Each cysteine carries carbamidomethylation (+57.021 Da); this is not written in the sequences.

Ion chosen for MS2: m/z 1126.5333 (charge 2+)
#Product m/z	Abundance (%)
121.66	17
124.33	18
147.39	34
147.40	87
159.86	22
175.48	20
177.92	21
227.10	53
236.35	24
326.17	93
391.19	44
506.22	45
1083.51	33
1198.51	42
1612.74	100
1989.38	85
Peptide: SQPEVVLSDVDTTDFLN(deam)SER
Assignment confidence: 90%
Modifications: deamidation on N17
Calculated mass: 2251.0492 Da
Mass error: +1.3 ppm
Bond coverage: 5 of 19
Order not fixed by the main ion series: S1-V6, L7-V10, T12-L16, S18-R20
Annotation: y3 (391.19), y4 (506.22), y9 (1083.51), y10 (1198.51), y14 (1612.74), internal PEV (326.17)

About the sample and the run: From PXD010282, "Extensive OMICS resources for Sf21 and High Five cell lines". Species in the dataset: Spodoptera frugiperda and Trichoplusia ni. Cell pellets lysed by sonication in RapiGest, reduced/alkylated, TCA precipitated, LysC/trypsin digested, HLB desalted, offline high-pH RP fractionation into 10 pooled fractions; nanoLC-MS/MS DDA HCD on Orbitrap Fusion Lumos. The proteins were cleaved with trypsin. These are deconvoluted peaks, so an ion of higher charge, the precursor included, can appear at its 1+ m/z.